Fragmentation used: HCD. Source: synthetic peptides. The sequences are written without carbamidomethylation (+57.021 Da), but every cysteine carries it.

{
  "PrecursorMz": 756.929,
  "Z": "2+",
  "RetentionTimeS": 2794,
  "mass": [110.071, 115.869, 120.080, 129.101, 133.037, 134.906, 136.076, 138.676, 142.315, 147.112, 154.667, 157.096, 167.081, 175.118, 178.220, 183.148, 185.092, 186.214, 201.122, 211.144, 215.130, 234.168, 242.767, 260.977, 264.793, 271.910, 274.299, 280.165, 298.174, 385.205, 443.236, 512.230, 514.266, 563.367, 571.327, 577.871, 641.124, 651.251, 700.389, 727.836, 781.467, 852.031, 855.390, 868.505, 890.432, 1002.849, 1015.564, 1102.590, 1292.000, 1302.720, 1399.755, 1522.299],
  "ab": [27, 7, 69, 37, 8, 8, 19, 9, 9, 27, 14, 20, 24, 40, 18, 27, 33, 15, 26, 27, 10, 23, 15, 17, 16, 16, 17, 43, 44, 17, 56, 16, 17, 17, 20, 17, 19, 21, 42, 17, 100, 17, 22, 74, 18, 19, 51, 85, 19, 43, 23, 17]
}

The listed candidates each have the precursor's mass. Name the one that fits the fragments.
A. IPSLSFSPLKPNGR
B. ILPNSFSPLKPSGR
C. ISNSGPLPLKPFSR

A; IPSLSFSPLKPNGR.

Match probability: 99%
Identified fragments: 175.12 = y1, 443.24 = y4, 571.33 = y5, 781.47 = y7, 868.51 = y8, 1015.56 = y9, 1102.59 = y10, 1302.72 = y12, 1399.76 = y13, 700.39 = y13 2+, 211.14 = b2, 298.17 = b3, 280.17 = b3-H2O, 183.15 = a2, 157.10 = int. PS-CO, 167.08 = int. PS-H2O, 185.09 = int. PS, 201.12 = int. SL, 385.21 = int. PSLS, 120.08 = F immonium